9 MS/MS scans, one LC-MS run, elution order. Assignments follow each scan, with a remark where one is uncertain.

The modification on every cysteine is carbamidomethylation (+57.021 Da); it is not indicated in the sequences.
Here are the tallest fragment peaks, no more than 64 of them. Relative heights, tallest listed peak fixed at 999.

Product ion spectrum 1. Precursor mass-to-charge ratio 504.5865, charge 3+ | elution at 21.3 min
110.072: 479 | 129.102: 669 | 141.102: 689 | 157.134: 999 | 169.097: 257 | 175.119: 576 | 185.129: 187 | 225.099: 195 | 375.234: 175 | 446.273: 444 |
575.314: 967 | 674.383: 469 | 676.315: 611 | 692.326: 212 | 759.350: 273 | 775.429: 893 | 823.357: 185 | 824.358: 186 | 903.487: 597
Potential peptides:
  APTDSHQTVEATVR | high, 99%
Precursor error: +0.1 ppm | Intensity explained: 63% | Cleavages seen: 8 of 13
Peaks accounted for:
H immonium: 110.072
a2: 141.102
b2: 169.097
y1: 175.119
int. SH: 225.099
y3: 375.234
y4: 446.273
y5: 575.314
y6: 674.383
y7: 775.429
y8: 903.487

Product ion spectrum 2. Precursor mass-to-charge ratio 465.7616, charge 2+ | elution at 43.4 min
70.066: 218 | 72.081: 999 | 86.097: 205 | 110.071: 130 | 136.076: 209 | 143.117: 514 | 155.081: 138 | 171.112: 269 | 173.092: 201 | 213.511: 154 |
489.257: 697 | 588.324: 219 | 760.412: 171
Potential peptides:
  VATAVWAGR | fairly high, 90%
Precursor error: +0.4 ppm | Intensity explained: 78% | Cleavages seen: 3 of 8
Peaks accounted for:
V immonium: 72.081
a2: 143.117
int. AT-H2O: 155.081
b2: 171.112
int. AT: 173.092
y4: 489.257
y5: 588.324
y7: 760.412

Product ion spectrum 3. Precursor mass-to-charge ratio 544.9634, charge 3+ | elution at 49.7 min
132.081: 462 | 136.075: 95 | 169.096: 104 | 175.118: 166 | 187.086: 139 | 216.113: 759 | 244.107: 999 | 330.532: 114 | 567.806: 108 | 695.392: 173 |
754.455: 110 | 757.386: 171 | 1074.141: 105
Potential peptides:
  GWLAAHQDAAPALRR | fairly high, 90%
Precursor error: +2.4 ppm | Intensity explained: 69% | Cleavages seen: 4 of 14
Peaks accounted for:
int. AP: 169.096
y1: 175.118
a2: 216.113
b2: 244.107
y10++: 567.806
y13++: 695.392
y7: 754.455

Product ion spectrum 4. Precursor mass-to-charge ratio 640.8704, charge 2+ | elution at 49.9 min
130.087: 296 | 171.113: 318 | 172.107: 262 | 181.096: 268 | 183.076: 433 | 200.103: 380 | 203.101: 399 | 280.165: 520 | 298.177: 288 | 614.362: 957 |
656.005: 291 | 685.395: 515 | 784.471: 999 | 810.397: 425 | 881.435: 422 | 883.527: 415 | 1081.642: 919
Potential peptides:
  AQPTVVAPIASAR | fairly high, 90%
Precursor error: +1.1 ppm | Intensity explained: 74% | Cleavages seen: 5 of 12
Peaks accounted for:
int. VA: 171.113
a2: 172.107
b2-NH3: 183.076
b2: 200.103
int. PTV-H2O: 280.165
int. PTV: 298.177
y6: 614.362
y7: 685.395
y8: 784.471
y9: 883.527
y11: 1081.642

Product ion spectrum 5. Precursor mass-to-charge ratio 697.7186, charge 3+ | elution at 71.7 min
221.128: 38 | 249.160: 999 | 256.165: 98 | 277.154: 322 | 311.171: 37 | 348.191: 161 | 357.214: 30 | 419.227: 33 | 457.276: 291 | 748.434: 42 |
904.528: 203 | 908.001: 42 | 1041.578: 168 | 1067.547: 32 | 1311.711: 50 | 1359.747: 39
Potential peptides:
  YIAALTFGNVHGVYKPGGVK | fairly high, 90%
Precursor error: +1.3 ppm | Intensity explained: 96% | Cleavages seen: 8 of 19
Peaks accounted for:
a2: 249.160
int. IAA: 256.165
b2: 277.154
int. PGGV: 311.171
b3: 348.191
int. AALT: 357.214
b4: 419.227
y5: 457.276
y7: 748.434
y9: 904.528
y18++: 908.001
y10: 1041.578
y13: 1311.711

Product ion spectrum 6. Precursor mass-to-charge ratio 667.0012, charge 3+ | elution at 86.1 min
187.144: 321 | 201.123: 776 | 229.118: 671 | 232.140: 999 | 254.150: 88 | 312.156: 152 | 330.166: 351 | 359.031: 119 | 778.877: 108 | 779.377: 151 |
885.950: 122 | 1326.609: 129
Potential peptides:
  VETLGDDIAWIRPGEDGR | low, 60%
  none of these | low, 40%
Peaks accounted for:
a2: 201.123
b2: 229.118
y2: 232.140
b3-H2O: 312.156
b3: 330.166
y14++: 778.877
y14++ 13C: 779.377
y16++: 885.950

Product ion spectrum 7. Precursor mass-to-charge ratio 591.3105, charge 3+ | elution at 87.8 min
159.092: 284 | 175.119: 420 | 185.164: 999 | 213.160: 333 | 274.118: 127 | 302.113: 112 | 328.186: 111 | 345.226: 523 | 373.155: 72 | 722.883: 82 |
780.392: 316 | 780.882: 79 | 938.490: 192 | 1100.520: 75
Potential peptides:
  VLDWAMTPERLDAVR | fairly high, 90%
Precursor error: +0.6 ppm | Intensity explained: 96% | Cleavages seen: 4 of 14
Peaks accounted for:
W immonium: 159.092
y1: 175.119
a2: 185.164
b2: 213.160
int. DW-CO: 274.118
int. DW: 302.113
b3: 328.186
y3: 345.226
int. DWA: 373.155
y12++: 722.883
y13++: 780.392
y8-NH3: 938.490

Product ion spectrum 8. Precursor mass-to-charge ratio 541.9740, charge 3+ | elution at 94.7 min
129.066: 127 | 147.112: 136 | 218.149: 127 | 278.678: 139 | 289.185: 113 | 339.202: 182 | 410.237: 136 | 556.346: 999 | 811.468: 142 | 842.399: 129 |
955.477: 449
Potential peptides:
  AGEDALRELIPGLAAK | fairly high, 90%
Precursor error: +0.6 ppm | Intensity explained: 95% | Cleavages seen: 7 of 15
Peaks accounted for:
b2: 129.066
y1: 147.112
y2: 218.149
y6++: 278.678
y3: 289.185
int. PGLA: 339.202
int. PGLAA: 410.237
y6: 556.346
b8: 842.399
b9: 955.477

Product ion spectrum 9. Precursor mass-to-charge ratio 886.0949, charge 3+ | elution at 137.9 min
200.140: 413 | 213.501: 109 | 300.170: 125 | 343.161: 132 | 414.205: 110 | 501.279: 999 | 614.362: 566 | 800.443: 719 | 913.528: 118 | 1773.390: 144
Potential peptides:
  NIDAFYEAFGVSENDALWLPAASR | fairly high, 90%
Precursor error: +0.9 ppm | Intensity explained: 89% | Cleavages seen: 5 of 23
Peaks accounted for:
a2: 200.140
int. LW: 300.170
b3: 343.161
y5: 501.279
y6: 614.362
y7: 800.443
y8: 913.528

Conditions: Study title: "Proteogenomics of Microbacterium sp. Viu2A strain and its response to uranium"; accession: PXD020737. organism=Microbacterium sp. Experimental condition: strain: Viu2A. The digestion used trypsin. Analysis was carried out on Q Exactive HF.